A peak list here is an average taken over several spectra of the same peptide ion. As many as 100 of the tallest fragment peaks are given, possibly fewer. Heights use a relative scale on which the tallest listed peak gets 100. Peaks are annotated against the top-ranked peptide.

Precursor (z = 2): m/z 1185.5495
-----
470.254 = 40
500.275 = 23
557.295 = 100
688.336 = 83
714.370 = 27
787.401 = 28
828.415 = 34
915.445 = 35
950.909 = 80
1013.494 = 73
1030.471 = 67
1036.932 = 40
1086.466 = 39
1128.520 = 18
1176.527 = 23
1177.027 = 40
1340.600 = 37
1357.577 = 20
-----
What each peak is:
500.275 → y4
557.295 → y5
688.336 → y6
787.401 → y7
1013.494 → y9
1128.520 → y10
1340.600 → y12
950.909 → y17 2+
1036.932 → y19 2+
1086.466 → y20 2+
470.254 → b5
714.370 → b7
828.415 → b8
915.445 → b9
1030.471 → b10
1357.577 → b13
1176.527 → parent-H2O 2+
1177.027 → parent-NH3 2+
Proposed peptide: VVVGDPFNSDPDDPEVMGPEVR, 99%
Chemical formula: C102H156N26O37S

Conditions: Derived from Zea mays. Ions fragmented via CID.